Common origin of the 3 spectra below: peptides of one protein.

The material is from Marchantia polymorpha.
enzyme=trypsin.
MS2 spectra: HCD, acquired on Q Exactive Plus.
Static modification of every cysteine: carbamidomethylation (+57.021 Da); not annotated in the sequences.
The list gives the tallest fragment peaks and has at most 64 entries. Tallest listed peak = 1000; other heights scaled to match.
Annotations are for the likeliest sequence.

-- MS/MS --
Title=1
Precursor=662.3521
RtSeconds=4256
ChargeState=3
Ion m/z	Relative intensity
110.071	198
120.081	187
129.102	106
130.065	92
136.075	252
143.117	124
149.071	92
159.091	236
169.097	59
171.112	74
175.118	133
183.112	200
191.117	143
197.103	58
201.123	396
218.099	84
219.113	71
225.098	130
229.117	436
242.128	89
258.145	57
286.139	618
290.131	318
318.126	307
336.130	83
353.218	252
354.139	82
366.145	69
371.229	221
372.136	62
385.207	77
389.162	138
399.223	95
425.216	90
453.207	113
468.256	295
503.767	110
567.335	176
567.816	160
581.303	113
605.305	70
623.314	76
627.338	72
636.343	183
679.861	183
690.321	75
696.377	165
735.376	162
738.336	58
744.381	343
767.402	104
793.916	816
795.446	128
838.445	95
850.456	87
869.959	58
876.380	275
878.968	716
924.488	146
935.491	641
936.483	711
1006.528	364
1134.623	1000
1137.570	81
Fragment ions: imm(H) = 110.071; internal GL-CO = 143.117; internal GL = 171.112; y(1) = 175.118; internal SH-CO = 197.103; a(2) = 201.123; internal SH = 225.098; b(2) = 229.117; a(3) = 258.145; b(3) = 286.139; internal ESH-H2O = 336.130; internal ESH = 354.139; a(4) = 371.229; internal DGLV = 385.207; b(4) = 399.223; internal VESH = 453.207; y(5) = 567.335; y(10)++ = 567.816; b(6) = 627.338; y(11)++ = 636.343; y(12)++ = 679.861; y(6) = 696.377; y(13)-H2O++ = 735.376; y(13)++ = 744.381; y(14)++ = 793.916; y(7) = 795.446; y(15)++ = 850.456; y(16)-H2O++ = 869.959; y(16)++ = 878.968; y(8) = 924.488; y(17)++ = 936.483; y(10) = 1134.623
Peptide: LDGLVESHPIEVEVGHVR
Conf.: confident
Other candidates: none close

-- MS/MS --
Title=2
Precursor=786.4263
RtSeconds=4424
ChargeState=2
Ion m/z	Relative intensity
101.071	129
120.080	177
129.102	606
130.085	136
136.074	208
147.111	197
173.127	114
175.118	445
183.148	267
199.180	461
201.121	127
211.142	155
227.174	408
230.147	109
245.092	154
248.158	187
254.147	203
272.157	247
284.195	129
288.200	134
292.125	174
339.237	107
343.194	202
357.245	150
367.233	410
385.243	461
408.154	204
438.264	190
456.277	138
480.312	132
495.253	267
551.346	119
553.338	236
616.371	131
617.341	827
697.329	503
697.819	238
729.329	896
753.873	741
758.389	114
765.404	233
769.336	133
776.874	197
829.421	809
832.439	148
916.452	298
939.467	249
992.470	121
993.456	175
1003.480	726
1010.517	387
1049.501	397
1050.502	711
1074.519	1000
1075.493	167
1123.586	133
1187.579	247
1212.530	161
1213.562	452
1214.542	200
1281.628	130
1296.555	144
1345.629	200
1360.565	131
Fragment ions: y(1) = 175.118; a(2) = 199.180; b(2) = 227.174; internal LGT-H2O = 254.147; internal LGT = 272.157; b(3) = 284.195; internal GTIA = 343.194; b(4)-H2O = 367.233; b(4) = 385.243; b(5)-H2O = 480.312; y(5) = 617.341; y(7) = 829.421; y(8) = 916.452; y(9) = 1003.480; y(10)-CH4SO = 1010.517; y(10) = 1074.519
Peptide: ILGTIASSPDPVM[Oxidation]VR
Conf.: confident
Other candidates: none close

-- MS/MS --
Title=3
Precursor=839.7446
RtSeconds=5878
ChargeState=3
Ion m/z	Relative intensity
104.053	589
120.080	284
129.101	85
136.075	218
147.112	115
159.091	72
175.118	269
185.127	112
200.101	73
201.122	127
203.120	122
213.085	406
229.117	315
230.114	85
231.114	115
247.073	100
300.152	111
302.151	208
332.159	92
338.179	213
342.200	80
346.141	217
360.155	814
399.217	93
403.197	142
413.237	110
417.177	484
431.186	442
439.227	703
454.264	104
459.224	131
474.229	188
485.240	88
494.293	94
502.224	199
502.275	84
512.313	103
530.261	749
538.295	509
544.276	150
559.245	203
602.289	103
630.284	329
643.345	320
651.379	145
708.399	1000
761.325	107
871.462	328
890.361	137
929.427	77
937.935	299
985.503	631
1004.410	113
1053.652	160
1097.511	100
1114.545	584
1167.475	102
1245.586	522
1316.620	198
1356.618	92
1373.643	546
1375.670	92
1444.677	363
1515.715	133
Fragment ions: imm(M) = 104.053; imm(F) = 120.080; imm(Y) = 136.075; y(1) = 175.118; internal AI = 185.127; internal AAG = 200.101; a(2) = 201.122; internal MV-CO = 203.120; internal PD = 213.085; b(2) = 229.117; internal MV = 231.114; internal DM = 247.073; internal MVA = 302.151; a(3) = 332.159; y(2) = 338.179; internal DMV = 346.141; b(3) = 360.155; internal DMVA = 417.177; internal PDFA = 431.186; y(3) = 439.227; b(4) = 459.224; internal PDFAA = 502.224; b(5) = 530.261; y(4) = 538.295; internal PDFAAG = 559.245; b(6) = 643.345; y(5) = 651.379; y(6) = 708.399; y(7) = 871.462; y(17)-NH3++ = 929.427; y(17)++ = 937.935; y(8) = 985.503; y(9)-NH3 = 1097.511; y(9) = 1114.545; y(10) = 1245.586; y(11) = 1316.620; y(12)-NH3 = 1356.618; y(12) = 1373.643; y(13) = 1444.677; y(14) = 1515.715
Peptide: LDMVAIPDFAAGAMENYGLVTYR
Conf.: confident
Other candidates: none close

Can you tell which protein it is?
Aminopeptidase (AXG93_1193s1200, A0A176WNE6).

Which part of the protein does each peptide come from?
LDMVAIPDFAAGAMENYGLVTYR (304-326), LDGLVESHPIEVEVGHVR (408-425), ILGTIASSPDPVMVR (792-806).

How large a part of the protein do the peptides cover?
In residues: 56 of 903, or 6%.